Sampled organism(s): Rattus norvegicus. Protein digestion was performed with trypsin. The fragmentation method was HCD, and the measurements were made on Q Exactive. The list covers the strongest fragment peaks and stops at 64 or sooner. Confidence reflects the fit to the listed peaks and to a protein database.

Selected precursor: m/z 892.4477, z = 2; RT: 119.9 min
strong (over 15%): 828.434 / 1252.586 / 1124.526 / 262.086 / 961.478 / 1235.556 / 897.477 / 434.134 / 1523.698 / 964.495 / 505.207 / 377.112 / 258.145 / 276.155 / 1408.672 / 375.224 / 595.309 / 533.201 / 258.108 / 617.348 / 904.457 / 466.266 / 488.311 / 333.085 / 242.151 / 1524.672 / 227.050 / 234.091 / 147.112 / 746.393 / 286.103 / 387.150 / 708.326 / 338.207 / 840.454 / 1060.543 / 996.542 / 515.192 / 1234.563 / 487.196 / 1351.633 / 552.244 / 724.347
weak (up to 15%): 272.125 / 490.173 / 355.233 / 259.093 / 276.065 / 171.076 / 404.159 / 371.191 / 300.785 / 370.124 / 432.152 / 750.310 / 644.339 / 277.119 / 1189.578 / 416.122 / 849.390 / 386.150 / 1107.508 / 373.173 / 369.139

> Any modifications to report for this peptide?
Yes. Modification(s): cyclisation to pyroglutamate on the N-terminus and oxidation on M15.

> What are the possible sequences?
[-17.0265]-QLLQEEVGPVGVETM[+15.9949]R (confidence 0.99)

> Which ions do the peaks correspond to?
y4 (552.24); y6 (708.33); y8 (904.46); y9 (961.48); y10 (1060.54); y11 (1189.58); b3 (338.21); b4 (466.27); b5 (595.31); b6 (724.35); y6-CH4SO (644.34); y8-CH4SO (840.45); y9-CH4SO (897.48); y10-CH4SO (996.54); int LLQ (355.23); int QEE-H2O (369.14); int LQE (371.19); int QEE (387.15)
Looks chimeric with: TC[+57.0215]DGVQC[+57.0215]AFEELVEK (2+, m/z 892.89): y1 (147.11); b2 (262.09); y2 (276.16); y3 (375.22); b3 (377.11); b4 (434.13); b5 (533.20); y5 (617.35); y6 (746.39); y8 (964.50); y9 (1124.53); y10 (1252.59); y12 (1408.67); y13 (1523.70)